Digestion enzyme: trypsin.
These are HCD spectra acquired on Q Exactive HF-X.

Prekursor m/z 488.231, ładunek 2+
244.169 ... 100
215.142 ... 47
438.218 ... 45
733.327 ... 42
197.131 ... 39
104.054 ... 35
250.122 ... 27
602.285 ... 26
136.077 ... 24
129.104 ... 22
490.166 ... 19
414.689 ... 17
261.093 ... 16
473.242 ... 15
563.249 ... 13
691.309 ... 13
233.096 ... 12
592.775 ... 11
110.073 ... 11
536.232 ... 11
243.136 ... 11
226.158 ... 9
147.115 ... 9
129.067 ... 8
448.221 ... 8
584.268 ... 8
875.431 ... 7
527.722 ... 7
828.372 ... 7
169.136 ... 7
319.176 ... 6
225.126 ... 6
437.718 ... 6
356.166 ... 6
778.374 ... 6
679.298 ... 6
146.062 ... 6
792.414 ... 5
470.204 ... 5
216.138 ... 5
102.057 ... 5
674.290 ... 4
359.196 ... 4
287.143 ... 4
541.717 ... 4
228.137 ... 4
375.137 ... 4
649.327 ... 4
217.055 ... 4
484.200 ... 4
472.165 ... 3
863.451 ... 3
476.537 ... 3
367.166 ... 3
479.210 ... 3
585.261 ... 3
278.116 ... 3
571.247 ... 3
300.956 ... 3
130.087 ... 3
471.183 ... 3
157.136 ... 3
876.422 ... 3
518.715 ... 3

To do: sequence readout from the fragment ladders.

Precursor m/z = 488.231, charge = 2+, neutral mass = 974.447 Da.

y series | from C-terminus | start H2O + H+ (19.018):
y1 147.115: +128.097 = K
y2 244.169: +97.054 = P
y3 359.196: +115.027 = D
y4 473.242: +114.046 = N
y5 602.285: +129.043 = E
y6 733.327: +131.042 = M
Last y -> MH+ (whole peptide): 242.13 = perhaps E + L/I, or K + N (order unknown)

That gives [242.13]MENDPK; these steps do not settle the rest.

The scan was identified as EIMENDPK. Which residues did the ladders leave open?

242.13: EI, 242.127 by calculation
Total: 974.438 Da calculated, 974.447 Da from the precursor.

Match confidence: secure
Peak assignments: {"a1": 102.057, "immonium M": 104.054, "y1-H2O": 129.104, "y1-NH3": 130.087, "y1": 147.115, "a2": 215.142, "b2-H2O": 225.126, "y2-H2O": 226.158, "internal-ME-CO": 233.096, "b2": 243.136, "y2": 244.169, "internal-ME": 261.093, "b3-H2O": 356.166, "y3": 359.196, "y6++": 367.166, "internal-MEN": 375.137, "y4": 473.242, "internal-MEND": 490.166, "y5-H2O": 584.268, "y5-NH3": 585.261, "y5": 602.285, "y6": 733.327}
Likely interfering peptide: NYLNEHQDESGR, 3+, precursor 487.89. Ions: b2 278.116, y3 319.176, y4 448.221, y5 563.249, y6 691.309, y7 828.372